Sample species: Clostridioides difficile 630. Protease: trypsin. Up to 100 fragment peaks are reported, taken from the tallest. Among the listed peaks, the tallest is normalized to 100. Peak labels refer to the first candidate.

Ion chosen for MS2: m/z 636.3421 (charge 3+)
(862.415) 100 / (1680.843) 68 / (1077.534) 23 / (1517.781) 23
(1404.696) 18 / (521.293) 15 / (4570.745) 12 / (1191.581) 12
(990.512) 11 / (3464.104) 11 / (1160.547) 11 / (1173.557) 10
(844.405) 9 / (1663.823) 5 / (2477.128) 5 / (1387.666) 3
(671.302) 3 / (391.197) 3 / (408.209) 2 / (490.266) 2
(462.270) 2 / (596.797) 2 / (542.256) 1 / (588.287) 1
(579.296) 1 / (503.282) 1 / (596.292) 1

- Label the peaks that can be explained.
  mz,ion
391.20,int YIN
408.21,y4+
490.27,int YINV
503.28,y5-H2O+
521.29,y5+
596.29,y11++
596.80,y11++ 13C
844.41,y8-H2O+
862.42,y8+
990.51,y9+
1077.53,y10+
1191.58,y11+
1387.67,y13-NH3+
1404.70,y13+
1517.78,y14+
1663.82,y15-NH3+
1680.84,y15+

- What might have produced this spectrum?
  LLYINVNSKPEDLSSSK
ID confidence: high, 99%
Other possibilities: nothing close

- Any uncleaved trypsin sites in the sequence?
  Count: 0.

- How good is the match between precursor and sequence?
  We calculate m/z 636.3422, so the error is -0.2 ppm.

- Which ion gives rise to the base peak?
  m/z 862.415 corresponds to y8+, i.e. the last 8 residues (PEDLSSSK), charge 1+.